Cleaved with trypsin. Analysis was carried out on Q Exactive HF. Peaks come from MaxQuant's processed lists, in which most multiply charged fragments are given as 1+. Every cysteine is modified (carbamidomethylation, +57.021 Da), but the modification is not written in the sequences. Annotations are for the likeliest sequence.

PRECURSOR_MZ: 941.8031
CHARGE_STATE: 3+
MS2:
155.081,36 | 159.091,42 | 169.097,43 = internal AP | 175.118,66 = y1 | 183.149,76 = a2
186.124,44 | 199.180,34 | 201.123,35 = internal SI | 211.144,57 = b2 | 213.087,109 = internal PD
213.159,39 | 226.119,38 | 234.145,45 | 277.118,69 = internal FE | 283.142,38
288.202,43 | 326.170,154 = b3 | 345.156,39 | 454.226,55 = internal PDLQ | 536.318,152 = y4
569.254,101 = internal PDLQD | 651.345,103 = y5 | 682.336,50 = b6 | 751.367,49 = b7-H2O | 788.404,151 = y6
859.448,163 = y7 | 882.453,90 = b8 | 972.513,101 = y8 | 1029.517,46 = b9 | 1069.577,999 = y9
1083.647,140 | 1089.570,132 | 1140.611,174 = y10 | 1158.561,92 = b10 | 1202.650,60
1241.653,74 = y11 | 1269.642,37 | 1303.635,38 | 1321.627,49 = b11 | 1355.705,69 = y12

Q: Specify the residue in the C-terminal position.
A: That is arginine (R).

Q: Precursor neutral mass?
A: First m/z − 1.00728, then × 3: 2822.387 Da.

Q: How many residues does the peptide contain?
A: Residues: 24.

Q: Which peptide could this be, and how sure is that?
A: LPDLQDSIFEYFNTAPLAHDLTFR
Probability correct: 98%